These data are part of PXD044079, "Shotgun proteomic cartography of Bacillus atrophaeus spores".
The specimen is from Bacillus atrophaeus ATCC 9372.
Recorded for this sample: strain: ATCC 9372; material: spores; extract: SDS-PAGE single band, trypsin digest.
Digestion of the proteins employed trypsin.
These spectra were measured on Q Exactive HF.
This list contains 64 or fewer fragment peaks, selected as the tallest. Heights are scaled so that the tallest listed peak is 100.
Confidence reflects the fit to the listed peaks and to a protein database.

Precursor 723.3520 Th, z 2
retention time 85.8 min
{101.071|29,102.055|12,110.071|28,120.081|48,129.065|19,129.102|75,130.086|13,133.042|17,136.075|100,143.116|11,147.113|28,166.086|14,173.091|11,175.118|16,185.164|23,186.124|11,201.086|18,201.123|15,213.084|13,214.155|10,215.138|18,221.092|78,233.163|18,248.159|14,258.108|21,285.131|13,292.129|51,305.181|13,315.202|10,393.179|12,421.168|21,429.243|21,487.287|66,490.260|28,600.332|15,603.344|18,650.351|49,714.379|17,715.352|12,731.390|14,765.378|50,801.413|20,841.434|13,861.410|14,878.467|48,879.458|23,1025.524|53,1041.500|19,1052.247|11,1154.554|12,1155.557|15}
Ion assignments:
- 147.113: y1
- 248.159: y2
- 487.287: y5
- 650.351: y6
- 765.378: y7
- 878.467: y8
- 1025.524: y9
- 1154.554: y10
- 221.092: b2
- 292.129: b3
- 421.168: b4
- 129.102: y1-H2O
- 130.086: y1-NH3
- 393.179: a4
- 101.071: internal GA-CO
- 129.065: internal GA
- 173.091: internal AT
- 201.086: internal AE
- 258.108: internal GAE
- 102.055: imm E
- 120.081: imm F
- 136.075: imm Y
- 1155.557: y10 13C
Peptide: YGAEFIDYPAATK
Match probability: 0.99
Elemental formula: C68H96N14O21; Protein's organism: Bacillus atrophaeus